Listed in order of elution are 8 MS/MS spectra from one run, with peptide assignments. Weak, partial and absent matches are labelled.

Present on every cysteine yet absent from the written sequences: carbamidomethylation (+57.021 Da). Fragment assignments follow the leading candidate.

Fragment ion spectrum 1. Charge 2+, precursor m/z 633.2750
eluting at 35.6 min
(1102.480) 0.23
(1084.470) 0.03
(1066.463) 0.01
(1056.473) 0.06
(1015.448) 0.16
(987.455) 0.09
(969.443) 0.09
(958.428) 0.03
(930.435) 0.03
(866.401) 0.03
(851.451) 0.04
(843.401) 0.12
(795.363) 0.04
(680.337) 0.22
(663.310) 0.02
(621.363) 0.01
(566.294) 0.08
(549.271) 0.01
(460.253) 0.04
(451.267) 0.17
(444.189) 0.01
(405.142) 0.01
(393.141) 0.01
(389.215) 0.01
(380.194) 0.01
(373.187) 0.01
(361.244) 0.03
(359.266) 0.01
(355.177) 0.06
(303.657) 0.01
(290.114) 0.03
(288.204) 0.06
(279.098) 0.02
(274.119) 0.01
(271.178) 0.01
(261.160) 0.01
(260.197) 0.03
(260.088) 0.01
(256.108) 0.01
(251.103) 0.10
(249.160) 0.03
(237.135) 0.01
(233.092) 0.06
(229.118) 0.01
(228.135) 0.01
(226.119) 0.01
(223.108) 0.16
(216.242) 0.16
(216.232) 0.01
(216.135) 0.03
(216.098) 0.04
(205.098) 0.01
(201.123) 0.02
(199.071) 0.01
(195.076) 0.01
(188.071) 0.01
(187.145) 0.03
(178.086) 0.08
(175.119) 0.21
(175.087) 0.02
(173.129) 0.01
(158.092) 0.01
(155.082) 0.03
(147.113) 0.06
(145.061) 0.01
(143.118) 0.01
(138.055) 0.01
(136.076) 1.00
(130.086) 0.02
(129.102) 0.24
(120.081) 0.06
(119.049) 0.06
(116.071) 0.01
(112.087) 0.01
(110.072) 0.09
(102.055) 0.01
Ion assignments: {"imm(R-NH3)": 112.087, "imm(Y)": 136.076, "internal SG": 145.061, "y1-NH3": 158.092, "y1": 175.119, "a2": 223.108, "b2-H2O": 233.092, "b2": 251.103, "internal SGS[Formyl]": 260.088, "y2-NH3": 271.178, "internal S[Formyl]Y": 279.098, "y2": 288.204, "b3-H2O": 290.114, "internal S[Formyl]YN": 393.141, "b4-H2O": 405.142, "y3": 451.267, "y4-NH3": 549.271, "y4": 566.294, "y5-NH3": 663.310, "y5": 680.337, "y6": 843.401, "y7": 958.428, "y8": 1015.448, "y9-H2O": 1084.470, "y9": 1102.480}
Putative peptide: YSGS[Formyl]YNDYLR
Posterior probability: 90%

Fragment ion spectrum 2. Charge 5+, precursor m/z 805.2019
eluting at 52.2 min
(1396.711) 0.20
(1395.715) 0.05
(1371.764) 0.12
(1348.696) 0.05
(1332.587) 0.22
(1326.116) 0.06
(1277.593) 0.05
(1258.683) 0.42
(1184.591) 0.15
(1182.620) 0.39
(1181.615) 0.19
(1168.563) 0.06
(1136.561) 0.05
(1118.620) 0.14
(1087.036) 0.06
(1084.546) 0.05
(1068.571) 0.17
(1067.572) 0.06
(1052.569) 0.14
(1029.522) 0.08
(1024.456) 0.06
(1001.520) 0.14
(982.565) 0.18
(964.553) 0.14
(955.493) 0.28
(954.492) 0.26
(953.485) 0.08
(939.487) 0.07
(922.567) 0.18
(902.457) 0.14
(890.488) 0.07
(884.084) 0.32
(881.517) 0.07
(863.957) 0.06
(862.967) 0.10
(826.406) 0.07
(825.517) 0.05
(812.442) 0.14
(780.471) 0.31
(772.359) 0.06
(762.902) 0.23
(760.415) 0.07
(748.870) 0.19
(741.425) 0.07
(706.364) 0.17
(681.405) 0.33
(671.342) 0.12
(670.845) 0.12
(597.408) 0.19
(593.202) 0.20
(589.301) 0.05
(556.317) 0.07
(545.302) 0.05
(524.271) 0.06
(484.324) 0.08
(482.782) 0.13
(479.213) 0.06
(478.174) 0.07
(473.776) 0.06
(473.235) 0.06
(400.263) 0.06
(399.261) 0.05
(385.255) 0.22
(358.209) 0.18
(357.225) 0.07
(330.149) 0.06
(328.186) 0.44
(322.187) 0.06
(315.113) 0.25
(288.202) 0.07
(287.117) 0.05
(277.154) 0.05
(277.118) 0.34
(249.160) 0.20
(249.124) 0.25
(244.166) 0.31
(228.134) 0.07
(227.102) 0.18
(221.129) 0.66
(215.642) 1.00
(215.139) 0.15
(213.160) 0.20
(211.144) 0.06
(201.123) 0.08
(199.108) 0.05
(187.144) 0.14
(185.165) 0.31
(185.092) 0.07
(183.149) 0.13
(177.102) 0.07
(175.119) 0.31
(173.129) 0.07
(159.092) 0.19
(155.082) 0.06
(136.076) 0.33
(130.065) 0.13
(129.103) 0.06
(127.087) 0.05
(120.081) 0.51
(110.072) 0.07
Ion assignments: {"imm(F)": 120.081, "y1-H2O": 129.103, "imm(Y)": 136.076, "imm(W)": 159.092, "a2": 173.129, "b2": 201.123, "y2": 244.166, "internal PGC": 315.113, "b3": 357.225, "y3": 358.209, "y4": 473.235, "internal PGCY": 478.174, "internal TTFE": 479.213, "b9-H2O++": 482.782, "b10-H2O++": 556.317, "internal PGCYD": 593.202, "y11++": 670.845, "y11++ 13C": 671.342, "b6": 681.405, "y12++": 706.364, "y13++": 762.902, "b7": 780.471, "y14++": 812.442, "y15++": 862.967, "b8": 881.517, "y22+++": 884.084, "b9-H2O": 964.553, "b9": 982.565, "y17++": 1029.522, "y18++": 1087.036, "y19-CH4SO++": 1136.561, "y19++": 1168.563, "b11": 1258.683, "b12": 1371.764}
Putative peptide: SIRPQVVTTFELPGCYDM[Oxidation]WTVIAPVRKEEEDNPK isolated at M+1
Posterior probability: 80%
Not ruled out: SIRPQVVTTFELPGCYDMW[Oxidation]TVIAPVRKEEEDNPK isolated at M+1 (20%)
The doubt is over which residue is modified.

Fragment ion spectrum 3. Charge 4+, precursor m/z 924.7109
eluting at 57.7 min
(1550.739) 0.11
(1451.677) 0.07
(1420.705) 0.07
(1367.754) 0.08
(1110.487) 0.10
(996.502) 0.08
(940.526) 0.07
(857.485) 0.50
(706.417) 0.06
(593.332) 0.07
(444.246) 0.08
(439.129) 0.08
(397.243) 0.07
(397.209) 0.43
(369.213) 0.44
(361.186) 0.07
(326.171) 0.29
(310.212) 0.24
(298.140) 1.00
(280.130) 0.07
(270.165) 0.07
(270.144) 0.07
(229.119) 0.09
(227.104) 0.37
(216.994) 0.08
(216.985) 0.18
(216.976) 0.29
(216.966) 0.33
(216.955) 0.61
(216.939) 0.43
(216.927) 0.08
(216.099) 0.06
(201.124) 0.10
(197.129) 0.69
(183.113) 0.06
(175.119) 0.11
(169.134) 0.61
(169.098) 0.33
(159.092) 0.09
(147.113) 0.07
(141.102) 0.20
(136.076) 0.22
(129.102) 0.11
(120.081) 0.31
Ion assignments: {"imm(F)": 120.081, "imm(Y)": 136.076, "a2": 141.102, "imm(W)": 159.092, "b2": 169.098, "y1": 175.119, "internal SGA": 216.099, "a3": 270.144, "b3-H2O": 280.130, "b3": 298.140, "internal PVI": 310.212, "internal PEV": 326.171, "a4": 369.213, "b4": 397.209, "internal PVIS": 397.243, "internal CYD": 439.129, "internal LDSK": 444.246, "b6": 593.332, "b7": 706.417, "y7": 857.485, "y8-CH4SO": 940.526}
Putative peptide: APEVPVISGAFCYDVVLDSKLDEWM[Oxidation]PTKENLR isolated at M+1
Posterior probability: 80%
Not ruled out: APEVPVISGAFCYDVVLDSKLDEW[Oxidation]MPTKENLR isolated at M+1 (5%)
The doubt is over which residue is modified.

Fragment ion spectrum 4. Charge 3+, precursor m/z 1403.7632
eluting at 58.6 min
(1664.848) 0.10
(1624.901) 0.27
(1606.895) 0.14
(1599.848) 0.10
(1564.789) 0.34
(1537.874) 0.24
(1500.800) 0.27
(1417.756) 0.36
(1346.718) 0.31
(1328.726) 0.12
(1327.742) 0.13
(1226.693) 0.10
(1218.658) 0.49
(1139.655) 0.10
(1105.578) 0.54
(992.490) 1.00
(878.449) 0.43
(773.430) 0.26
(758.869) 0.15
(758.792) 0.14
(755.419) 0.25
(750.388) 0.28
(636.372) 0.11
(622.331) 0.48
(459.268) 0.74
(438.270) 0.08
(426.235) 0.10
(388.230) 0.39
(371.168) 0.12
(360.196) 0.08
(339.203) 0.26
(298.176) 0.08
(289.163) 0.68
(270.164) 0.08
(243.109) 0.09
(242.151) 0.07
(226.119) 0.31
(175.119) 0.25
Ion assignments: {"y1": 175.119, "internal PQ": 226.119, "internal QL": 242.151, "internal NQ": 243.109, "y2": 289.163, "internal PIS": 298.176, "internal PQL": 339.203, "internal LVM[Oxidation]": 360.196, "internal NQQ": 371.168, "y3": 388.230, "internal ISPQ": 426.235, "internal LPNL": 438.270, "y4": 459.268, "y5": 622.331, "b6": 636.372, "y6": 750.388, "b7-H2O": 755.419, "b7": 773.430, "y7": 878.449, "y8": 992.490, "y9": 1105.578, "b11": 1139.655, "y10": 1218.658, "b12": 1226.693, "b13": 1327.742, "y11": 1346.718, "y12": 1417.756, "y13-CH4SO": 1500.800, "b15": 1537.874, "y13": 1564.789, "b16-H2O": 1606.895, "b16": 1624.901}
Putative peptide: TPLPNLHPGLVSTPISPQLVNQQLVM[Oxidation]AQLLNQQYAVNR isolated at M+1
Posterior probability: 95%

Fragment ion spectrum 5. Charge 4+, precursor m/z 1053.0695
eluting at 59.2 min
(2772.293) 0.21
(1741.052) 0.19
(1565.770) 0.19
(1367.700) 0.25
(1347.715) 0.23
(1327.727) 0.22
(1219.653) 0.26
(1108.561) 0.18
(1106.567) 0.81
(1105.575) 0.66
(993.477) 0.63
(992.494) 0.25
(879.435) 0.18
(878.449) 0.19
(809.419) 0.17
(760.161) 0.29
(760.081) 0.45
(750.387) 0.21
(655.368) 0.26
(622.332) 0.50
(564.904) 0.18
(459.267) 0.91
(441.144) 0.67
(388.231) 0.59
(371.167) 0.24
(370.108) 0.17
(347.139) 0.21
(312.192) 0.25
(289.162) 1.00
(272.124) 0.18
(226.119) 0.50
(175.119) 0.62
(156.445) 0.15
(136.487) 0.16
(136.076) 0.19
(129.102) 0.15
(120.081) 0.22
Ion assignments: {"imm(Y)": 136.076, "y1": 175.119, "internal PQ": 226.119, "y2": 289.162, "b3": 312.192, "internal M[Oxidation]AQ": 347.139, "internal NQQ": 371.167, "y3": 388.231, "y4": 459.267, "y5": 622.332, "b13-H2O++": 655.368, "y6": 750.387, "y7": 878.449, "y8": 993.477, "y9": 1106.567, "y10": 1219.653, "b13": 1327.727, "y11": 1347.715, "y13": 1565.770}
Putative peptide: TPLPNLHPGLVSTPISPQLVNQQLVM[Oxidation]AQLLN[Deamidated]QQYAVNR
Posterior probability: 75%
Not ruled out: TPLPNLHPGLVSTPISPQLVNQQLVM[Oxidation]AQLLNQ[Deamidated]QYAVNR (10%); anything else (15%)
The doubt is over which residue is modified.

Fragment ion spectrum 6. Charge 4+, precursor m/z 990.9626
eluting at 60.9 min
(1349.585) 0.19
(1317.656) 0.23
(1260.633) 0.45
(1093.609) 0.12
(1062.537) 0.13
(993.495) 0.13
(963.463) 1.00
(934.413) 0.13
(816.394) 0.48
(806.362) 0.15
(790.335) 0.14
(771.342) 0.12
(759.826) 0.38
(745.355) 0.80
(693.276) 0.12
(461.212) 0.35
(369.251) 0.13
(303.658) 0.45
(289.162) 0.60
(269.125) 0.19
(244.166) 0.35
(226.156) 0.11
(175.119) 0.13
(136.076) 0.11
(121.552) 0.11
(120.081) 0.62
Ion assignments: {"imm(F)": 120.081, "y1": 175.119, "y2": 289.162, "y4": 461.212, "b6": 693.276, "y7": 745.355, "b7": 806.362, "y8": 816.394, "b8": 934.413, "y9": 963.463, "y10": 1062.537, "y12": 1260.633, "y13": 1317.656, "b12": 1349.585}
Putative peptide: EDSTM[Oxidation]ILQTGQEIMELDTSGFATQGPTVFAGNIGDNR isolated at M+1
Posterior probability: 90%

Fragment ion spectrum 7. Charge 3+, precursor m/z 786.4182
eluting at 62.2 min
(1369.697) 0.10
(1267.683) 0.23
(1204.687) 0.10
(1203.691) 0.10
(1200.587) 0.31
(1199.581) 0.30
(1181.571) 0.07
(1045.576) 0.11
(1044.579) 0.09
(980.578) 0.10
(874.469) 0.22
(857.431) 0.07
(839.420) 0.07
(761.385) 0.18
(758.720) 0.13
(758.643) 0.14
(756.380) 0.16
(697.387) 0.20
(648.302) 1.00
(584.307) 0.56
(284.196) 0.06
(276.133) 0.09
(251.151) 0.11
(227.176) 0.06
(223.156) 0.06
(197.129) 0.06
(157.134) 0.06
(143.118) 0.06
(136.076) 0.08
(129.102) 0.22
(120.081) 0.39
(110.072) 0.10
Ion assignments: {"imm(H)": 110.072, "imm(F)": 120.081, "y1-H2O": 129.102, "a2": 223.156, "internal LL": 227.176, "b2": 251.151, "y4++": 276.133, "internal IGL": 284.196, "y5-CH4SO": 584.307, "y5": 648.302, "y6-CH4SO": 697.387, "b6": 756.380, "y6": 761.385, "b7-H2O": 839.420, "b7": 857.431, "y7": 874.469, "y9-CH4SO": 980.578, "y9": 1044.579, "y9 13C": 1045.576, "b11-H2O": 1181.571, "b11": 1199.581, "b11 13C": 1200.587, "b13": 1369.697}
Putative peptide: HITWFATLDGGIGLLLPM[Oxidation]QEK isolated at M+1
Posterior probability: 98%

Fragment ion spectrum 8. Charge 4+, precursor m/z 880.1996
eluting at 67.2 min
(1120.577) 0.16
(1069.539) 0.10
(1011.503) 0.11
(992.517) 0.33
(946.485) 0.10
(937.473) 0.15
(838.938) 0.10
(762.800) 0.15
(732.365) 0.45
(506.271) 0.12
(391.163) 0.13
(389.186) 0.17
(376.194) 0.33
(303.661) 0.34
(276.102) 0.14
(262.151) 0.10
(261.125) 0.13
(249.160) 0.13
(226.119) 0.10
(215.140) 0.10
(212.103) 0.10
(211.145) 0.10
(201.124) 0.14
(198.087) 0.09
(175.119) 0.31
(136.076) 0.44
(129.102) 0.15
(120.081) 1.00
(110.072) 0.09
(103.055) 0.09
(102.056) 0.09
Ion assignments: {"imm(E)": 102.056, "imm(H)": 110.072, "imm(F)": 120.081, "imm(Y)": 136.076, "y1": 175.119, "internal PL": 211.145, "internal TI": 215.140, "internal LM[Oxidation]": 261.125, "y2": 262.151, "internal M[Oxidation]Q": 276.102, "y3": 376.194, "internal LM[Oxidation]Q": 389.186, "internal FNE": 391.163, "b5": 506.271, "y6": 732.365, "b17-NH3++": 937.473, "y8": 992.517, "y9": 1120.577}
Putative peptide: APLHSPPSQHYTIVFNTFVLM[Oxidation]QLFNEINSR isolated at M+1
Posterior probability: 50%
Not ruled out: anything else (50%)

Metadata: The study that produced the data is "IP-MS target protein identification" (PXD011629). Cleavage enzyme: trypsin. Fragmentation was carried out by HCD.